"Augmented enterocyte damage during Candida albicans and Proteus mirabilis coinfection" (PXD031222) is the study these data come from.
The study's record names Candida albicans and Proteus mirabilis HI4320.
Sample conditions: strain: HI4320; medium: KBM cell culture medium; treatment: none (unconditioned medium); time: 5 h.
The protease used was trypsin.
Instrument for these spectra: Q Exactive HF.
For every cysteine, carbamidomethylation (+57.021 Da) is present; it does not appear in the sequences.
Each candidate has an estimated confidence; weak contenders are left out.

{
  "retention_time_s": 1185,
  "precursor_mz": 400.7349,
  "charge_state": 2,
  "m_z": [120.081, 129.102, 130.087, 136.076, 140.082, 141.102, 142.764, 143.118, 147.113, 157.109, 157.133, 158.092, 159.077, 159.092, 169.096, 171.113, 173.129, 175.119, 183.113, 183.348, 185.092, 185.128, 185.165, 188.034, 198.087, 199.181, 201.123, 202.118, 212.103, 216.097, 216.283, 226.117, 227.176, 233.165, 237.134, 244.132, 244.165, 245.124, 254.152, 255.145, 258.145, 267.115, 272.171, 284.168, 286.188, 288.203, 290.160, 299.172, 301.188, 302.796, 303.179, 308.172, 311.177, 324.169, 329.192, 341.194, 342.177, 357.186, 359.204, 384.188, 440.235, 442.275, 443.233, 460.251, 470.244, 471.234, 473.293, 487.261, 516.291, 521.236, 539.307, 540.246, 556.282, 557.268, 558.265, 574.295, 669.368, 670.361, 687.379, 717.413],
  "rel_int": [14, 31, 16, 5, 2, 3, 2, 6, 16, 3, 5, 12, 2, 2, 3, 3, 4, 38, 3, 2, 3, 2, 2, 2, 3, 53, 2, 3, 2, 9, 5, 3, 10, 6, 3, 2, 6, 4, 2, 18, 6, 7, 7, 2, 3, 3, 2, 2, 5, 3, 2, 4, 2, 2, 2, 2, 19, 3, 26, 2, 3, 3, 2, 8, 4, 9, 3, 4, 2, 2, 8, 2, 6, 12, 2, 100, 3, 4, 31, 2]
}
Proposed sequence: ILNTSPR (95%)
Chemical formula: C34H61N11O11 | Monoisotopic mass: 799.4552 Da | Share of listed intensity explained: 58% | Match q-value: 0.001 | From protein: Probable phosphatase PMI1003 (PMI1003, B4EVM7) | Neutral mass: 799.455 Da | Order not fixed by the main ion series: none
Ions assigned: y1 +R (175.119) | y2 +P (272.171) | y3 +S (359.204) | y4 +T (460.251) | y5 +N (574.295) | y6 +L (687.379) | b2 +IL (227.176) | y1-H2O (157.109) | y1-NH3 (158.092) | y2-NH3 (255.145) | y3-H2O (341.194) | y3-NH3 (342.177) | y5-H2O (556.282) | y5-NH3 (557.268) | y6-H2O (669.368) | a2 (199.181) | int SP (185.092) | int NT-H2O (198.087) | int NT (216.097)